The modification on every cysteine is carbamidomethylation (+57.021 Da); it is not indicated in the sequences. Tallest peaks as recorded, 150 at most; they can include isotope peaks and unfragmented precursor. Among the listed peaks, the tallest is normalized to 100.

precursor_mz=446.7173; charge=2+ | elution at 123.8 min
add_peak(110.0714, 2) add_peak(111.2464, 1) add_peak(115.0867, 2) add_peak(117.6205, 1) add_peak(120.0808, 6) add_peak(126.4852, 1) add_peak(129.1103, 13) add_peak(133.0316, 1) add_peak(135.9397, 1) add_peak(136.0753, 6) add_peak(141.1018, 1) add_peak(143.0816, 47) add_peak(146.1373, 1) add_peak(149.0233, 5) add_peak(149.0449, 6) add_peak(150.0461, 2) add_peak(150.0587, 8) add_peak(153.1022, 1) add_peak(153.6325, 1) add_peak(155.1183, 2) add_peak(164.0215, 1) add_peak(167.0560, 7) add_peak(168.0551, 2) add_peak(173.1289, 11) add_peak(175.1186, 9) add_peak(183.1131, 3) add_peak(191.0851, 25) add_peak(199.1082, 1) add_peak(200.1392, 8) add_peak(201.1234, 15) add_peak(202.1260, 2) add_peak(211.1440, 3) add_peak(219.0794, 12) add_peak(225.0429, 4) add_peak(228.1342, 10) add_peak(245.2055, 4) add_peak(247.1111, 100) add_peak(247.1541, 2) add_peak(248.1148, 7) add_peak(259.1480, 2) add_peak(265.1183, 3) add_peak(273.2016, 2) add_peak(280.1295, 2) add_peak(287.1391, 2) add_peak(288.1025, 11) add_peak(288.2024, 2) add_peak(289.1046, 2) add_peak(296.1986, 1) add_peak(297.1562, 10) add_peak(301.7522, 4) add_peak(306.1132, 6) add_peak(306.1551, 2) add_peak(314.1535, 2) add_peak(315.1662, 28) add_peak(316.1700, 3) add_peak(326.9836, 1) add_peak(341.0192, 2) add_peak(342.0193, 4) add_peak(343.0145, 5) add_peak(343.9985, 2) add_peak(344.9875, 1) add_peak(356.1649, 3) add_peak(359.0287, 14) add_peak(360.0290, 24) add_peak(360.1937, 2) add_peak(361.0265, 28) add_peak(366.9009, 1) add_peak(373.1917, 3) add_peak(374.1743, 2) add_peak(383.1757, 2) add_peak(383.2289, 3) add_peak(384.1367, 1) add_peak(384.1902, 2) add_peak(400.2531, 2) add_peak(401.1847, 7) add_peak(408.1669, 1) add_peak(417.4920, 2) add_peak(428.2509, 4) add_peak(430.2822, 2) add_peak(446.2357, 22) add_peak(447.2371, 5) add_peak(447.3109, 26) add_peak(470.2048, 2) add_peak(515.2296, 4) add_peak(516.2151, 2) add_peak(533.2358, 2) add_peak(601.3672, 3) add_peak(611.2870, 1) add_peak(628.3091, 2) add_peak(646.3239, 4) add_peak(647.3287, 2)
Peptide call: SMSINLPM
Certainty: confident
Other possibilities: none close
Mods: none | Elemental formula: C37H65N9O12S2 | Precursor mass error: +0.7 ppm | Observed mass: 891.420 Da | Peptide ends: one end was not made by the enzyme | Order taken from the database: S1-M2, I4-N5
What each peak is: 247.1111 y2, 315.1662 int SIN, 191.0851 a2, 219.0794 b2, 288.1025 b3-H2O, 297.1562 int SIN-H2O, 150.0587 y1, 248.1148 y2 M+1, 401.1847 b4-H2O, 306.1132 b3, 515.2296 b5-H2O, 428.2509 int SINL, 646.3239 b6, 316.1700 int SIN M+1, 360.1937 y3, 533.2358 b5, 516.2151 b5-NH3, 628.3091 b6-H2O, 647.3287 b6 M+1, 289.1046 b3-H2O M+1

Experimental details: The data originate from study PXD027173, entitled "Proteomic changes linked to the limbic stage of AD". The origin of the sample is Homo sapiens. Proteolytic enzyme: trypsin. Fragmentation by HCD; spectra measured on Q Exactive HF.